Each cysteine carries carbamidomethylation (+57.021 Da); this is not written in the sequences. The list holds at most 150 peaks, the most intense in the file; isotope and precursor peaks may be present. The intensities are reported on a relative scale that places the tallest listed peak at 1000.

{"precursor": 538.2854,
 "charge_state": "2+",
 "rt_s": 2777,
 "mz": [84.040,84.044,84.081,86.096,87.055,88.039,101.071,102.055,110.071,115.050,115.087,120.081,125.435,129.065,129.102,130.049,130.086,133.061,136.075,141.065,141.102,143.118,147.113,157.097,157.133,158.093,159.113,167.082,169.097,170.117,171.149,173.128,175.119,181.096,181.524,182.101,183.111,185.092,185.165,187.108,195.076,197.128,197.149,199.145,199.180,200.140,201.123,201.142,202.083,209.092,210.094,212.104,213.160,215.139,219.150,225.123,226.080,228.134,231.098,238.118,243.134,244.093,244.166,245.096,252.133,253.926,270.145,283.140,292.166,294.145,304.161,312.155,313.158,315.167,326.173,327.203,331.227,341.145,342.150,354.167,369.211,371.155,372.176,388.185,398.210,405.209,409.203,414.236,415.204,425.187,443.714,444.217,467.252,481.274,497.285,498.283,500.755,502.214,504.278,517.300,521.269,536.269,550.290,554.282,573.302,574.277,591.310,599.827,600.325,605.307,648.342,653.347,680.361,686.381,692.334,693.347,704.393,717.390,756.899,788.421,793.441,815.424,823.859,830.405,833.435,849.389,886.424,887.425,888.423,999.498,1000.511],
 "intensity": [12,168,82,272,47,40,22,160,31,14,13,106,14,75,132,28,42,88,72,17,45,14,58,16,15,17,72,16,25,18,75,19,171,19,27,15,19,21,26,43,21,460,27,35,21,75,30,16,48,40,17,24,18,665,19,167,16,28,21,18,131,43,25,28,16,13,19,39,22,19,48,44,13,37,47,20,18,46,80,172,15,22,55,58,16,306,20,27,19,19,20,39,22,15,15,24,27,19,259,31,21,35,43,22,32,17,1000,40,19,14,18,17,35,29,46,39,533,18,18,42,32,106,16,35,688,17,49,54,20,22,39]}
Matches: {"EIELSVTER": "99%"}
Modified residues: none; Mass error: +0.5 ppm; Explained intensity: 58%; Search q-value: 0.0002; Protein match: Uncharacterized protein (KIW84_071019, A0A9D4VH92); Precursor neutral mass: 1074.556 Da; Residues whose order the peaks leave open: E1-I2
Fragment ions: 591.310 y5; 833.435 y7; 215.139 a2; 704.393 y6; 405.209 y3; 86.096 L/I immonium; 504.278 y4; 354.167 b3-H2O; 175.119 y1; 84.044 E-H2O immonium; 225.123 b2-H2O; 102.055 a1; 243.134 b2; 815.424 y7-H2O; 388.185 y3-NH3; 372.176 b3; 304.161 y2; 573.302 y5-H2O; 201.123 LS internal; 686.381 y6-H2O; 554.282 b5-H2O; 467.252 b4-H2O; 231.098 TE internal; 183.111 LS-H2O internal; 173.128 LS-CO internal; 653.347 b6-H2O; 574.277 y5-NH3; 158.093 y1-NH3
Probable second peptide in the scan: VSNIVVIGHSACGGIK/3 at m/z 537.63, with 147.113 y1; 187.108 b2; 414.236 b4; 605.307 y6; 886.424 y9; 999.498 y10

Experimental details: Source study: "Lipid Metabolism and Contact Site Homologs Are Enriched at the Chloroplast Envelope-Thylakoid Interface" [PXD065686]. In terms of species, the sample is from Lathyrus oleraceus. Conditions of this sample: material: chloroplast membrane fraction; extract: sucrose gradient membrane fraction, in-gel tryptic digest. The peptides result from digestion with trypsin. The data come from Orbitrap Eclipse.